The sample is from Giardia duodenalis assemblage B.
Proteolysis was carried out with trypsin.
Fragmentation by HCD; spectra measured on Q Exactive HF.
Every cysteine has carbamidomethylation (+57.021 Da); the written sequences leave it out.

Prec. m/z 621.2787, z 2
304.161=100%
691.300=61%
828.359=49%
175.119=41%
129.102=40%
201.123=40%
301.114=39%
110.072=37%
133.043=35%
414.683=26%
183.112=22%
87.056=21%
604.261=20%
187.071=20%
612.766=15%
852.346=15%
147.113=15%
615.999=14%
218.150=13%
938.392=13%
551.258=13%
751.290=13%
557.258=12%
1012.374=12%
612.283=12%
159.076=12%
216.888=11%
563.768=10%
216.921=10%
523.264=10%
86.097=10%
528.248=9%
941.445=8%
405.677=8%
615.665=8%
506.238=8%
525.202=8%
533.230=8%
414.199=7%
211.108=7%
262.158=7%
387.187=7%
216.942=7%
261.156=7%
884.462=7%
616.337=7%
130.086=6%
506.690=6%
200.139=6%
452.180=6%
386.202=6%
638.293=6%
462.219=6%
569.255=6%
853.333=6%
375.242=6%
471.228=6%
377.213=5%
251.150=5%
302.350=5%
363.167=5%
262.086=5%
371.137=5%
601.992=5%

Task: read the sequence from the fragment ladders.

The precursor ion at m/z 621.2787 carries charge 2+, so its neutral mass is 1240.543 Da.

Stepping through the y ions from the C-terminus, beginning from water plus a proton (19.018):
y1 175.119: +156.101 = R
y2 304.161: +129.042 = E
y4 533.230: +229.069 = perhaps D + N (order unknown)
y5 604.261: +71.031 = A
y6 691.300: +87.039 = S
y7 828.359: +137.059 = H
y8 941.445: +113.086 = L/I
From the final y ion to the full peptide (MH+): 300.11 = perhaps H + Y, or N + W (order unknown)

b series (read from the N-terminus; start 1.007, a proton):
b? 187.071: +186.064 = perhaps W, or A + D, or E + G (order unknown)
b? 301.114: +114.043 = N
b? 414.199: +113.085 = L/I
b? 551.258: +137.059 = H
b? 638.293: +87.035 = S
b? 938.392: +300.099 = residues not identified by this step
The last b ion falls 285.15 short of MH+ minus water, which corresponds to perhaps E + R, or V + W (order unknown)

Result: [186.064]NLHSA[229.069]ER, incomplete where a mass is shown. Read L as L or I.

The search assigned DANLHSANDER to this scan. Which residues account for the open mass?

- DA: calculated 186.064, observed 186.064
- ND: calculated 229.070, observed 229.069
Its calculated mass is 1240.543 Da, and the precursor gives 1240.543.

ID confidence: 99%
Annotated peaks: [(86.10, "L/I immonium"), (87.06, "N immonium"), (110.07, "H immonium"), (159.08, "a2"), (175.12, "y1"), (187.07, "b2"), (251.15, "int(LH)"), (301.11, "b3"), (304.16, "y2"), (386.20, "a4"), (405.68, "y7-H2O^2"), (414.20, "b4"), (414.68, "y7^2"), (462.22, "y8-H2O^2"), (471.23, "y8^2"), (523.26, "a5"), (528.25, "y9^2"), (533.23, "y4"), (551.26, "b5"), (563.77, "y10^2"), (604.26, "y5"), (612.77, "precursor-NH3^2"), (638.29, "b6"), (691.30, "y6"), (828.36, "y7"), (938.39, "b9"), (941.45, "y8")]